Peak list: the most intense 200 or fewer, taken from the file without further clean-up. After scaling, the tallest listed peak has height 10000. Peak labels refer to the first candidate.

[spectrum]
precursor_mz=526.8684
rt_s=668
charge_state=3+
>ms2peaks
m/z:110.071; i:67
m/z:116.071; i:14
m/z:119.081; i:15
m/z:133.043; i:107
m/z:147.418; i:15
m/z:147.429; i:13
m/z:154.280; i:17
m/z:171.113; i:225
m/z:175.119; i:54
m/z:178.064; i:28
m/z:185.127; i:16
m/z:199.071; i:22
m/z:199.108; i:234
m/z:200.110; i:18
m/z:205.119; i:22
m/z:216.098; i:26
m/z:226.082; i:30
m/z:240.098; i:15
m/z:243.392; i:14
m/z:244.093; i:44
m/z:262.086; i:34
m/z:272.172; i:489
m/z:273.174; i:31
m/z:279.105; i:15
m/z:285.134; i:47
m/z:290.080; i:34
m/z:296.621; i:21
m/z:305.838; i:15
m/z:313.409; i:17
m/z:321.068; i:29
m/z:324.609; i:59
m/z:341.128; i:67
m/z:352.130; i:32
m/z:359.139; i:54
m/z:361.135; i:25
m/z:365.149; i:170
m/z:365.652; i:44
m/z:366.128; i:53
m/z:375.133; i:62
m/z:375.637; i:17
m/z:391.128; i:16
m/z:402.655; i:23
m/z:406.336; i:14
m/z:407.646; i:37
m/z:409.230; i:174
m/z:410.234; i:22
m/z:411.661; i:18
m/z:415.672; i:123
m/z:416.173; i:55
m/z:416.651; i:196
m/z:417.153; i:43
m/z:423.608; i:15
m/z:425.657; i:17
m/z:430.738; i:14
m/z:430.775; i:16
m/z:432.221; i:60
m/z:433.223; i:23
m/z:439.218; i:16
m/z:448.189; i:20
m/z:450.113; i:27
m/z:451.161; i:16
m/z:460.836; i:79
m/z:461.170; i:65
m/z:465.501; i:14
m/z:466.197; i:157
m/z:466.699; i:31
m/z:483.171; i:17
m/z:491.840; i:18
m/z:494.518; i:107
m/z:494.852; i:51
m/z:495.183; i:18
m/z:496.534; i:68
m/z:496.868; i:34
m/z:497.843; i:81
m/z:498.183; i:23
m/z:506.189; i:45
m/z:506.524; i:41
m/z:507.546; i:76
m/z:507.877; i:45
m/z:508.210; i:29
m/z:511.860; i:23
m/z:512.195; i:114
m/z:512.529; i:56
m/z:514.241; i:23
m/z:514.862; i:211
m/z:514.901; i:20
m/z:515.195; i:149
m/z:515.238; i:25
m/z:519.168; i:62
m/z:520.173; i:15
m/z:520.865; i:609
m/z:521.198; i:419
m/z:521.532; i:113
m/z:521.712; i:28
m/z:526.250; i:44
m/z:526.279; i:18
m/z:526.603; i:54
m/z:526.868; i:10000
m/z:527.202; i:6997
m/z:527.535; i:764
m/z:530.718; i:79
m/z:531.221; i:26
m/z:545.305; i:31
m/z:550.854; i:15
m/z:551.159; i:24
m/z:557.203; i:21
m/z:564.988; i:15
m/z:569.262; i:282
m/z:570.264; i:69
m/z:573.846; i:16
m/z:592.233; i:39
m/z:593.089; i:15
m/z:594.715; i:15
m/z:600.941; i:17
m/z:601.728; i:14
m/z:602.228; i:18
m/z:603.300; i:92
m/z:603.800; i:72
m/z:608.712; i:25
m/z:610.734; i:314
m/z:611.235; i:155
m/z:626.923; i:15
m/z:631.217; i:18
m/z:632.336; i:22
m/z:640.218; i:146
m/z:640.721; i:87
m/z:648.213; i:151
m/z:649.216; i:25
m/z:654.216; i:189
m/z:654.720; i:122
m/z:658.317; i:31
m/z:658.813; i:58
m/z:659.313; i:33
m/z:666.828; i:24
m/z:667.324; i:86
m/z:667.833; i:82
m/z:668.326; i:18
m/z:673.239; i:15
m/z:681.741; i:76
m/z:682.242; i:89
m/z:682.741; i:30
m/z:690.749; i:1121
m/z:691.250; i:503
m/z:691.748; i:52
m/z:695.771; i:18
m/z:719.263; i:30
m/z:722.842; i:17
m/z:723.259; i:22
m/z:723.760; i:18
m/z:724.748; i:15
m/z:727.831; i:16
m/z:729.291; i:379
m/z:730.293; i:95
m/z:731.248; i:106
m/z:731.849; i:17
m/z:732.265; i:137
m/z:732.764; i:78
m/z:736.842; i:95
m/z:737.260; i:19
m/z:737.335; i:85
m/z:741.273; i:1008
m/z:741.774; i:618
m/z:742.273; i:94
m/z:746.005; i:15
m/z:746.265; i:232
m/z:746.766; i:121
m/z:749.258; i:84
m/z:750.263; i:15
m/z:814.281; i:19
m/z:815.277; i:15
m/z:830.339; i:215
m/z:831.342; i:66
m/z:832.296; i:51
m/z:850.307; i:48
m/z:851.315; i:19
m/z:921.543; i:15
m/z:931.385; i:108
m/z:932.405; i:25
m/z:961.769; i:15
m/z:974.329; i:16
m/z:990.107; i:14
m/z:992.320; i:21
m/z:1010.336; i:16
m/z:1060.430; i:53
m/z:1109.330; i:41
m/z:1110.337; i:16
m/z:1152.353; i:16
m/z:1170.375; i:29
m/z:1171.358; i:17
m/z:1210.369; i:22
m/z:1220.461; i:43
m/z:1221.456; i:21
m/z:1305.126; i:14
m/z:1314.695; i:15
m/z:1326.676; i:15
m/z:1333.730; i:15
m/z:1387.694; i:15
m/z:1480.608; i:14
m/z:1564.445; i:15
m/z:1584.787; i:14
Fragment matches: y1 175.119 | y2 272.172 | y3 409.230 | y3 2+ 205.119 | y4 569.262 | y4 2+ 285.134 | y5 729.291 | y5 2+ 365.149 | y6 830.339 | y6 2+ 415.672 | y7 931.385 | y7 2+ 466.197 | y8 1060.430 | y8 2+ 530.718 | y9 1220.461 | y9 2+ 610.734 | y10 2+ 690.749 | y10 3+ 460.836 | y11 2+ 741.273 | y11 3+ 494.518 | b2 199.108 | b3 359.139 | b4 519.168 | b5 648.213 | b6 749.258 | b7 850.307 | b8 1010.336 | b9 1170.375 | b10 2+ 654.216 | y8-H2O 2+ 521.712 | y9-H2O 2+ 601.728 | y10-H2O 2+ 681.741 | y10-NH3 2+ 682.242 | y11-H2O 2+ 732.265 | b3-H2O 341.128 | b6-H2O 731.248 | b7-H2O 832.296 | b8-H2O 992.320 | b9-H2O 1152.353 | a2 171.113 | precursor-H2O 3+ 520.865 | precursor 3+ 526.868 | internal-TC(cam) 262.086 | internal-C(cam)E 290.080 | internal-C(cam)C(cam) 321.068 | internal-C(cam)ET 391.128 | internal-C(cam)C(cam)E 450.113 | internal-TC(cam)C(cam)E 551.159 | imm H 110.071 | imm C(cam) 133.043 | b2 isotope 200.110 | y2 isotope 273.174 | y5 2+ isotope 365.652 | y3 isotope 410.234 | y6 2+ isotope 416.173 | y10 3+ isotope 461.170 | y7 2+ isotope 466.699 | y11 3+ isotope 494.852 | y11 3+ 2nd isotope 495.183 | b4 isotope 520.173 | precursor-H2O 3+ isotope 521.198 | precursor-H2O 3+ 2nd isotope 521.532 | precursor 3+ isotope 527.202 | precursor 3+ 2nd isotope 527.535 | y8 2+ isotope 531.221 | y4 isotope 570.264 | y9-H2O 2+ isotope 602.228 | y9 2+ isotope 611.235 | b5 isotope 649.216 | b10 2+ isotope 654.720 | y10-NH3 2+ isotope 682.741 | y10 2+ isotope 691.250 | y10 2+ 2nd isotope 691.748 | y5 isotope 730.293 | y11-H2O 2+ isotope 732.764 | y11 2+ isotope 741.774 | y11 2+ 2nd isotope 742.273 | b6 isotope 750.263 | y6 isotope 831.342 | b7 isotope 851.315 | y9 isotope 1221.456
Ranking:
1) PTC(cam)C(cam)ETTC(cam)C(cam)HPR, probability 0.99
Calculated monoisotopic mass: 1577.5843 Da; Matched intensity: 87%; Cleavages seen: 11 of 11

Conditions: Recorded for this sample: run type: standard. The technique used to fragment the peptides was HCD. Origin: chemical peptide synthesis.